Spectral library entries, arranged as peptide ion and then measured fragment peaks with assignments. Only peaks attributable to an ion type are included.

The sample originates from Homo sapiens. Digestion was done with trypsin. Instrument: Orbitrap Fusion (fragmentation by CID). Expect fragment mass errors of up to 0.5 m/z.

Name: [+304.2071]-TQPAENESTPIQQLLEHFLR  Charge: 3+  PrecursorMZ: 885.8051
<pre>
534.30;71 b2
537.87;55 b7++
572.32;29 y4
697.63;100 y11++
701.42;53 y5
791.60;37 y13++
831.46;59 b5
921.67;42 b14++
927.48;37 y7 or b6-H2O
945.52;22 b6
978.00;33 b15++ or y16++
1055.68;32 y8
1061.65;25 y18++
1074.54;33 b7
1183.69;21 y9
1184.79;38 b18++
1241.34;38 b19++
1262.58;68 b9
1263.59;49 b9 M+1
1393.73;89 y11
1394.83;52 y11 M+1
</pre>
Reliability: 99%

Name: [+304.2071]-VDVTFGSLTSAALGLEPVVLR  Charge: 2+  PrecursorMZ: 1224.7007
<pre>
519.31;23 b2
583.35;22 y5
865.42;23 y17++ or y8-NH3
882.37;33 y8
995.67;18 y9
1010.55;24 b7
1066.73;100 y10
1067.84;20 y10 M+1
1137.66;29 y11
1583.02;36 y16
1584.09;26 y16 M+1
1830.95;17 y18
1831.94;19 y18 M+1
</pre>
Reliability: 99%

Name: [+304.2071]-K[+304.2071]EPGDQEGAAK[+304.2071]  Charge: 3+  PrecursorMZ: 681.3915
<pre>
433.96;18 b2++
451.34;29 y1
522.39;12 y2
568.47;100 b5++
589.03;5 y9++
650.48;21 y4
651.40;5 y4 M+1
675.46;17 parent-H2O+++
696.99;15 b7++
725.62;10 b8++
761.12;15 b9++
779.53;5 y5
796.53;9 b10++
866.66;6 b2
907.47;40 y6
908.56;11 y6 M+1
1176.61;9 y9
1177.65;7 y9 M+1
</pre>
Reliability: 99%

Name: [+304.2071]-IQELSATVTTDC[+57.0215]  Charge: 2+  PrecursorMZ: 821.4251
<pre>
294.05;16 y2
395.11;14 y3
418.29;4 b1
478.13;6 y4-H2O
496.16;72 y4
497.21;9 y4 M+1
595.26;18 y5
596.22;3 y5 M+1
657.45;4 b3-H2O
696.35;31 y6
697.32;6 y6 M+1
767.37;7 y7
788.53;23 b4
789.48;5 b4 M+1
812.46;27 parent-H2O++
854.39;18 y8
855.29;4 y8 M+1
875.57;8 b5
928.62;4 b6-H2O
946.65;36 b6
947.60;9 b6 M+1
967.45;3 y9
1047.60;24 b7
1048.59;9 b7 M+1
1128.70;37 b8-H2O
1146.71;100 b8
1147.71;38 b8 M+1
1224.61;5 y11
1225.59;3 y11 M+1
1247.79;20 b9
1248.76;9 b9 M+1
1330.85;5 b10-H2O
1348.78;9 b10
1349.87;3 b10 M+1
1463.75;7 b11
1464.76;3 b11 M+1
</pre>
Reliability: 99%